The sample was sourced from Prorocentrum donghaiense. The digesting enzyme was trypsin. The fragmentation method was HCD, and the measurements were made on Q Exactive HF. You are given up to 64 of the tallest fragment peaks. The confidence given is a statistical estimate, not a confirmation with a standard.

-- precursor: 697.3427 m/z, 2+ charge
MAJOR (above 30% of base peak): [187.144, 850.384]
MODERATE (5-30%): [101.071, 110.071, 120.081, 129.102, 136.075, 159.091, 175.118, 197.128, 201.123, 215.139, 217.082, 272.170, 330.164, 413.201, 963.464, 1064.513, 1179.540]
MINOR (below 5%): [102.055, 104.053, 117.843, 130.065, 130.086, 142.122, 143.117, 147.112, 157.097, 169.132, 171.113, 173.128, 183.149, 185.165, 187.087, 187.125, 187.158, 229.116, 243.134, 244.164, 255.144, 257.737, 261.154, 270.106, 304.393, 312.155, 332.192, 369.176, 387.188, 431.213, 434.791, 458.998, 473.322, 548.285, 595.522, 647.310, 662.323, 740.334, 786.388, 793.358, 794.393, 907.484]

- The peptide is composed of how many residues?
  Its length is 12 residues.

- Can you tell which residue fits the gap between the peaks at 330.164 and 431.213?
  Peak-to-peak difference 101.049; matches threonine (T), residue mass 101.048.

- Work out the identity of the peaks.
  y1+ at 175.118, y2+ at 272.170, y4+ at 548.285, y5+ at 662.323, y6+ at 793.358, y7+ at 850.384, y8+ at 963.464, y9+ at 1064.513, y10+ at 1179.540, b2+ at 215.139, b3+ at 330.164, b4+ at 431.213, y2-NH3+ at 255.144, b2-H2O+ at 197.128, b3-H2O+ at 312.155, b4-H2O+ at 413.201, a2+ at 187.144, LG-CO internal at 143.117, LG internal at 171.113, ID-CO internal at 201.123, DT internal at 217.082, ID internal at 229.116, DTLG internal at 387.188, Imm-E at 102.055, Imm-M at 104.053, Imm-F at 120.081

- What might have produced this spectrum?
  TIDTLGMNFEPR (very high)

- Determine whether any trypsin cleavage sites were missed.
  There are none.

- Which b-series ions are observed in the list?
  b2, b3 and b4.

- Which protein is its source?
  Uncharacterized protein (PCOR1329_LOCUS2892, A0ABN9PH11, Prorocentrum cordatum), residues 150 to 161.